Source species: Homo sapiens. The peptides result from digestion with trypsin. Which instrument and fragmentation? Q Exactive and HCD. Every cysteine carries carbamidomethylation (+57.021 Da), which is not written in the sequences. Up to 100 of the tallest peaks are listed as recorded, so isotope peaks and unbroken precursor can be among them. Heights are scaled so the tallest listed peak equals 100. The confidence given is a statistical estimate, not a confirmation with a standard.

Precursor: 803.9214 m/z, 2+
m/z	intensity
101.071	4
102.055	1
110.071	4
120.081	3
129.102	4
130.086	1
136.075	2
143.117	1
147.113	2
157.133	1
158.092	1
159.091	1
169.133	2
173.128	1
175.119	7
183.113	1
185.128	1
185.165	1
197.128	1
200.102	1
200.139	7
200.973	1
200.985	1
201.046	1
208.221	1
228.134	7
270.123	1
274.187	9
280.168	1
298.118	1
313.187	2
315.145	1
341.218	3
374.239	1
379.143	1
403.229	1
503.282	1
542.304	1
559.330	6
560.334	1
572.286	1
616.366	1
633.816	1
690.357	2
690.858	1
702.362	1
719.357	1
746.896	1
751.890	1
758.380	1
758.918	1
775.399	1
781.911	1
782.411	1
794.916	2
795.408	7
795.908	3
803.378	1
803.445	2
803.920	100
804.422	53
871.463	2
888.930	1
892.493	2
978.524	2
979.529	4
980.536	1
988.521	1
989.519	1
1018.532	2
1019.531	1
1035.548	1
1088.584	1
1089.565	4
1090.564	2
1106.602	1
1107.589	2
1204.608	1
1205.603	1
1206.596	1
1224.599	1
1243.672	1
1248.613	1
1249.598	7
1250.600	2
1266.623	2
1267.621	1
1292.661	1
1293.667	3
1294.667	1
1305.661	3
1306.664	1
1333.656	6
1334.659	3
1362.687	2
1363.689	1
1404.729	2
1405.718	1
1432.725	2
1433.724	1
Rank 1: NLICAFLTDREVR
Confidence: almost certain, 99%
Also possible: none
Formula: C69H115N21O21S; Calculated mass: 1605.8297 Da; Share of listed intensity explained: 80%; Bonds covered: 11 of 12; Neutral mass: 1605.828 Da; Order not shown by the fragments: T8-D9
Labelled peaks: 175.12 (y1+) | 274.19 (y2+) | 403.23 (y3+) | 559.33 (y4+) | 775.40 (y6+) | 1035.55 (y8+) | 1106.60 (y9+) | 1266.62 (y10+) | 633.82 (y10++) | 690.36 (y11++) | 746.90 (y12++) | 228.13 (b2+) | 341.22 (b3+) | 572.29 (b5+) | 719.36 (b6+) | 1204.61 (b10+) | 1333.66 (b11+) | 1432.73 (b12+) | 158.09 (y1-NH3+) | 542.30 (y4-NH3+) | 758.38 (y6-NH3+) | 871.46 (y7-NH3+) | 1018.53 (y8-NH3+) | 1088.58 (y9-H2O+) | 1089.57 (y9-NH3+) | 1248.61 (y10-H2O+) | 1249.60 (y10-NH3+) | 1362.69 (y11-NH3+) | 200.14 (a2+) | 1305.66 (a11+) | 1404.73 (a12+) | 794.92 (precursor-H2O++) | 795.41 (precursor-NH3++) | 803.92 (precursor++) | 379.14 (internal-CAF) | 102.06 (immonium E) | 120.08 (immonium F) | 560.33 (y4+ 13C) | 690.86 (y11++ 13C) | 795.91 (precursor-NH3++ 13C) | 804.42 (precursor++ 13C) | 1019.53 (y8-NH3+ 13C) | 1090.56 (y9-NH3+ 13C) | 1205.60 (b10+ 13C) | 1250.60 (y10-NH3+ 13C) | 1267.62 (y10+ 13C) | 1306.66 (a11+ 13C) | 1334.66 (b11+ 13C) | 1363.69 (y11-NH3+ 13C) | 1433.72 (b12+ 13C)